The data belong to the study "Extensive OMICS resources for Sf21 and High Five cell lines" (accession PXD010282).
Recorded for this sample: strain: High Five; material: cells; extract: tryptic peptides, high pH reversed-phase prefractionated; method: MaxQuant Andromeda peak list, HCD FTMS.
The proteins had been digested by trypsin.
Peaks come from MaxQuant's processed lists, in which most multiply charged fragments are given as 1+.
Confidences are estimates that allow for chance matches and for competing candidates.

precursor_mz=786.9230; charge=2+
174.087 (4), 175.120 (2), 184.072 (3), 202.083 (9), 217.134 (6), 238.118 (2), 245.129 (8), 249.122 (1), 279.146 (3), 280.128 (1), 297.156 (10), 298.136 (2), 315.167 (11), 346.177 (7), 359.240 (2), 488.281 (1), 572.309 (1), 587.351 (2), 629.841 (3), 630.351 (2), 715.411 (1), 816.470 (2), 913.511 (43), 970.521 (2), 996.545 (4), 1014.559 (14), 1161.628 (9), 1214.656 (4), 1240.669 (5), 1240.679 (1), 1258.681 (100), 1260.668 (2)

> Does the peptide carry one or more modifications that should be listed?
No, nothing to report.

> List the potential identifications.
1. NSIPFTPTQVEAIR: 99%

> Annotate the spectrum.
175.12 [y1] | 359.24 [y3] | 488.28 [y4] | 587.35 [y5] | 715.41 [y6] | 913.51 [y8] | 1014.56 [y9] | 1161.63 [y10] | 1258.68 [y11] | 629.84 [y11^2] | 202.08 [b2] | 315.17 [b3] | 996.55 [y9-H2O] | 572.31 [y10-H2O^2] | 1240.67 [y11-H2O] | 184.07 [b2-H2O] | 297.16 [b3-H2O] | 298.14 [b3-NH3] | 174.09 [a2] | 217.13 [PF-CO internal] | 245.13 [PF internal] | 249.12 [FT internal] | 346.18 [PFT internal]

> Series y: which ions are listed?
y1, y3, y4, y5, y6, y8, y9, y10 and y11.

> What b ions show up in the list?
b2 and b3.